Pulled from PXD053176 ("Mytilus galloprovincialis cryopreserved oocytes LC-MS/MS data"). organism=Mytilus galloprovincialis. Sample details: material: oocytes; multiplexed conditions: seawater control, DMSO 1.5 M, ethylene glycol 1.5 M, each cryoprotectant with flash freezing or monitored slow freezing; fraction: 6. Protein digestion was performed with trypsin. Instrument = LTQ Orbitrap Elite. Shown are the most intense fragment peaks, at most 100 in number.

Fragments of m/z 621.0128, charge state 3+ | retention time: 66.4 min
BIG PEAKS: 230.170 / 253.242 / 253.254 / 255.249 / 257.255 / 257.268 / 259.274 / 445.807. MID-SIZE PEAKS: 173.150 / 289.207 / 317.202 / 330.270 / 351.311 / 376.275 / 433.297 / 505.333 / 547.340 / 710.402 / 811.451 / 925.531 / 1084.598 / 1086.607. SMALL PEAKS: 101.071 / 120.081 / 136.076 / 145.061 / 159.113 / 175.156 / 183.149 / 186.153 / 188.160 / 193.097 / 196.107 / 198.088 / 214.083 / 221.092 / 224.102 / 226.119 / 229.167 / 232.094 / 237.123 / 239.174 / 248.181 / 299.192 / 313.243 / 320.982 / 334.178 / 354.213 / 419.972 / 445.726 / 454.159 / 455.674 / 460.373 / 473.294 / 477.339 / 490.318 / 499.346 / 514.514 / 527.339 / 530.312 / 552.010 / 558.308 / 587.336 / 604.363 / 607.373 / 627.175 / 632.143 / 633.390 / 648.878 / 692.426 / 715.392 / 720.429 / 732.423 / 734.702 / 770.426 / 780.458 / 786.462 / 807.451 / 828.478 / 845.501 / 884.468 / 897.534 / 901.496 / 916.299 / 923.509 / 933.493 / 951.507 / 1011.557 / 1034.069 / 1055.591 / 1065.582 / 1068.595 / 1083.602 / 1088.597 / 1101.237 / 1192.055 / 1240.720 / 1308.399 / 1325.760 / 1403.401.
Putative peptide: K[+229.1629]FQSSGSVTYNGK[+229.1629]
Confidence: probable, 90%
Other possibilities: [+229.1629]-KFQSSGSVTYNGK[+229.1629], unlikely, 5%
Mods: a TMT 6/10/11-plex tag on K1 and a TMT 6/10/11-plex tag on K13 | Precursor error: +1.0 ppm | Share of listed intensity explained: 30% | Bond coverage: 10 of 12 | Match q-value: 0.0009 | Protein match: VWFD domain-containing protein (MGAL_10B092382A, A0A8B6HNF8) | Species: Mytilus galloprovincialis | Order not shown by the fragments: K1-F2, G6-S7
Peak annotations (best match): 230.170: cleaved tag; 547.340: y(3); 505.333: b(2); 317.202: b(3)^2; 330.270: a(1); 811.451: y(5); 433.297: y(2); 376.275: y(1); 710.402: y(4); 136.076: immonium Y; 633.390: b(3); 120.081: immonium F; 933.493: b(7)-H2O; 477.339: a(2); 101.071: immonium Q; 951.507: b(7); 530.312: y(3)-NH3; 923.509: a(7); 807.451: b(5); 692.426: a(4); 720.429: b(4)